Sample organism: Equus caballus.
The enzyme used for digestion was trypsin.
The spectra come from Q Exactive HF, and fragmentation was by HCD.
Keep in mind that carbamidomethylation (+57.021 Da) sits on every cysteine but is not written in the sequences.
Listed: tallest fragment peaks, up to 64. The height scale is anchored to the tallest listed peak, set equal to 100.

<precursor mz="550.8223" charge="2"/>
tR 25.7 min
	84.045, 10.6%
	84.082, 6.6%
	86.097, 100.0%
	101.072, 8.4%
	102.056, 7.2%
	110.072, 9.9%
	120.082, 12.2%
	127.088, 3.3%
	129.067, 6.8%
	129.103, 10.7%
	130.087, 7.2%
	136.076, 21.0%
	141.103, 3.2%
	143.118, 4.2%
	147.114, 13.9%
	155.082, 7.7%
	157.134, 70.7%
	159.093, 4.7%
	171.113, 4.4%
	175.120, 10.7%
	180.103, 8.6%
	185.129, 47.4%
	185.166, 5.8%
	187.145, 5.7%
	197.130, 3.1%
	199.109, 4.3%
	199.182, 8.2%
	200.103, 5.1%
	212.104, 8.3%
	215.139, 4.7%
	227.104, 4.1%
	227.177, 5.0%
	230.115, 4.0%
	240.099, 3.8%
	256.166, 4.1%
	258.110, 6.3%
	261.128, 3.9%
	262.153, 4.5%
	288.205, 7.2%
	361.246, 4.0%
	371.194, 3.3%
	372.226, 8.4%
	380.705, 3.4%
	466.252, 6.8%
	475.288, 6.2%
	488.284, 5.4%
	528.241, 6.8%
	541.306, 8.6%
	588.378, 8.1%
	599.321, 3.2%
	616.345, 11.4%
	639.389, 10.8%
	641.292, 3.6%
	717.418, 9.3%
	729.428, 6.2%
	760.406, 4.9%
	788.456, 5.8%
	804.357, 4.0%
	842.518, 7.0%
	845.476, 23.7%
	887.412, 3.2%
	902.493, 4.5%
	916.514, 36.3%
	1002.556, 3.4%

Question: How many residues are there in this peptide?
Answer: 11 residues.

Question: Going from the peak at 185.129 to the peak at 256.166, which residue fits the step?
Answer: Subtraction gives 71.037, which matches the residue mass of alanine (A) (71.037).

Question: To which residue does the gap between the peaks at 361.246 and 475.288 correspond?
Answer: The observed gap, 114.042, agrees with the residue mass of asparagine (N), 114.043.

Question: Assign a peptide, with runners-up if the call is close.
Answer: ALAGAELNTLK
Assignment confidence: 0.99

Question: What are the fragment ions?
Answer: 84.045 [imm E-H2O], 84.082 [imm K-NH3], 86.097 [imm L/I], 101.072 [internal AG-CO], 102.056 [imm E], 129.067 [internal AG], 129.103 [y1-H2O], 130.087 [y1-NH3], 147.114 [y1], 157.134 [a2], 185.129 [b2], 187.145 [internal TL-CO], 197.130 [internal TL-H2O], 200.103 [internal AGA], 215.139 [internal TL], 240.099 [internal GAE-H2O], 256.166 [b3], 258.110 [internal GAE], 361.246 [y3], 371.194 [internal GAEL], 475.288 [y4], 588.378 [y5], 717.418 [y6], 788.456 [y7], 845.476 [y8], 916.514 [y9]

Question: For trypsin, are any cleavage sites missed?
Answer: No, none.

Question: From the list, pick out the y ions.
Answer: y1, y3, y4, y5, y6, y7, y8 and y9.

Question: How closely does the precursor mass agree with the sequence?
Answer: A theoretical m/z of 550.8191 puts the error at +5.7 ppm.